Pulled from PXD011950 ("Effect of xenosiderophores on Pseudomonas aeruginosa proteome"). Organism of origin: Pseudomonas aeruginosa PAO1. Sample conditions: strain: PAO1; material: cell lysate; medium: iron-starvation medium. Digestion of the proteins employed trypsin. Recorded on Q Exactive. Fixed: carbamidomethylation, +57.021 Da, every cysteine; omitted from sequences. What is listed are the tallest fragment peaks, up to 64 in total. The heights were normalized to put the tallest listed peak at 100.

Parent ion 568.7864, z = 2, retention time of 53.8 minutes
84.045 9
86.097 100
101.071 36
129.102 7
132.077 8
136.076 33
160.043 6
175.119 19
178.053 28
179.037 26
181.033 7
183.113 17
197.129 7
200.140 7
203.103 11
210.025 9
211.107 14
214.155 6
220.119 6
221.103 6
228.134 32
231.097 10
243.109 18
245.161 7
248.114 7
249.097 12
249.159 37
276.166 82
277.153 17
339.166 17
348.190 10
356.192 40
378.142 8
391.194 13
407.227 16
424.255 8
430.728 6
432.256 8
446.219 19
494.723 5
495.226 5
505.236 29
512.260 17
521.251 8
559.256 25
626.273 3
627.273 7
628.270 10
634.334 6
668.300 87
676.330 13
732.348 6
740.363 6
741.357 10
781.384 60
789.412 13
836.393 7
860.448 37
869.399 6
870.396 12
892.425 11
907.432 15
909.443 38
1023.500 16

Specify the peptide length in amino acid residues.
The peptide is 9 residues long.

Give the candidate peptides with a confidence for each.
LNQLYNDTR
How sure: firm, 99%

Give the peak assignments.
m/z 84.045: imm Q-NH3
m/z 86.097: imm L/I
m/z 101.071: imm Q
m/z 136.076: imm Y
m/z 175.119: y1
m/z 200.140: a2
m/z 211.107: b2-NH3
m/z 228.134: b2
m/z 243.109: int NQ
m/z 249.159: int LY-CO
m/z 276.166: y2
m/z 277.153: int LY
m/z 339.166: b3-NH3
m/z 356.192: b3
m/z 391.194: y3
m/z 446.219: y7-H2O 2+
m/z 505.236: y4
m/z 668.300: y5
m/z 781.384: y6
m/z 909.443: y7
Likely also present: TEASDLGGTMR (2+, m/z 569.26): b2 231.097, y5 521.251, y6 634.334, y8 836.393, y9 907.432